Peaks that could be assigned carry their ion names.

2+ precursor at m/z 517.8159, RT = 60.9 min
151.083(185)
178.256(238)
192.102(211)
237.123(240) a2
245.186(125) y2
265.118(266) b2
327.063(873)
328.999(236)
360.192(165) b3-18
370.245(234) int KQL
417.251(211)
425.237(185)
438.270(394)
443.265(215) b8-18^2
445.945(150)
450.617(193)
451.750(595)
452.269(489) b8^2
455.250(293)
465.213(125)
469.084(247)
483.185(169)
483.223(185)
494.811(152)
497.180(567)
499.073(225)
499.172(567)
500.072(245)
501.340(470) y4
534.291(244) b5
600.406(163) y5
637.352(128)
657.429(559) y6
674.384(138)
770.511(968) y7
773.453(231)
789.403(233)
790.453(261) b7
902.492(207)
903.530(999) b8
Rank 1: YTLGVKQLI - secure, 99%
Mods: none | Calculated mass: 1033.6172 Da | Error: +0.1 ppm | Matched intensity: 43% | Order taken from the database: Y1-T2, K6-Q7

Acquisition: Species sampled: Homo sapiens. Tissue lysed in CHAPS buffer; HLA-I (W6/32) and HLA-II (Tü39/L243) immunoaffinity purification, TFA elution, ultrafiltration; some ZipTip C18 desalted, others direct injection; label-free DDA on Orbitrap Fusion Lumos. Digestion enzyme: none used. The mass spectrometer used was Orbitrap Fusion Lumos, with CID as the fragmentation method.